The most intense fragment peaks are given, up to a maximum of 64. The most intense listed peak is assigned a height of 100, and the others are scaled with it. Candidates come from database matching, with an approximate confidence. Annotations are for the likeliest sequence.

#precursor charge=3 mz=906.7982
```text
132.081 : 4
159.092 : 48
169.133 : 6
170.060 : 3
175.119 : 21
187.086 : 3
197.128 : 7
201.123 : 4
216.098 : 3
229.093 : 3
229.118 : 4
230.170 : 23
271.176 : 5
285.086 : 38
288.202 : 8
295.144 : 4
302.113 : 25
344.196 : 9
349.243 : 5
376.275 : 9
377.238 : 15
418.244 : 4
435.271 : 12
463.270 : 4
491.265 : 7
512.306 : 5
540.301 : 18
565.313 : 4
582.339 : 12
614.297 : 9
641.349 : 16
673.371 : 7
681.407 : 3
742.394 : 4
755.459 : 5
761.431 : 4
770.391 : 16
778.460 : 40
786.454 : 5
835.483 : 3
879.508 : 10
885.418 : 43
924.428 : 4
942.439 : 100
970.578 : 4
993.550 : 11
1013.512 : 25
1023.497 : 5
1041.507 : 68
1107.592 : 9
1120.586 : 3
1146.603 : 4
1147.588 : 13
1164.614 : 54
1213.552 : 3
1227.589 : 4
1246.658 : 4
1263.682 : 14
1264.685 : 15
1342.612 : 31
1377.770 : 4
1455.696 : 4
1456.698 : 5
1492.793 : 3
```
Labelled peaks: [(175.12, "y1 +R"), (288.20, "y2 +I"), (435.27, "y3 +F"), (582.34, "y4 +F"), (681.41, "y5 +V"), (778.46, "y6 +P"), (879.51, "y7 +T"), (993.55, "y8 +N"), (1107.59, "y9 +N"), (1164.61, "y10 +G"), (1263.68, "y11 +V"), (377.24, "b1 +(tmt)-F"), (540.30, "b2 +Y"), (641.35, "b3 +T"), (770.39, "b4 +E"), (885.42, "b5 +D"), (942.44, "b6 +G"), (1041.51, "b7 +V"), (1227.59, "b8 +W"), (1342.61, "b9 +D"), (1455.70, "b10 +L"), (271.18, "y2-17"), (418.24, "y3-17"), (565.31, "y4-17"), (761.43, "y6-17"), (1146.60, "y10-18"), (1147.59, "y10-17"), (1246.66, "y11-17"), (924.43, "b6-18"), (1023.50, "b7-18"), (349.24, "a1"), (512.31, "a2"), (742.39, "a4"), (1013.51, "a7"), (169.13, "internal-PV-28"), (197.13, "internal-PV"), (201.12, "internal-DL-28"), (216.10, "internal-NT"), (229.09, "internal-NN"), (229.12, "internal-DL"), (295.14, "internal-FF"), (302.11, "internal-WD"), (344.20, "internal-PVF"), (491.27, "internal-PVFF"), (159.09, "immonium W"), (230.17, "tag ion"), (1264.69, "y11 iso1"), (1456.70, "b10 iso1")]
Proposed peptide: (tmt)-FYTEDGVWDLVGNNTPVFFIR, probability 99%
Elemental formula: C126[13C]4H185N28[15N]O35 | Precursor error: +1.3 ppm | Protein: Catalase (Cat, P17336) | Neutral mass: 2717.373 Da | Order not shown by the fragments: none

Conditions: Source species: Drosophila melanogaster. Sample details: run type: fraction series; strain: w1118; material: thorax (skeletal muscle), male; mixed conditions: age 1 week and 8 weeks; fraction: 6. Digestion of the proteins employed trypsin. Fragmentation was carried out by HCD, with Orbitrap Fusion as the instrument.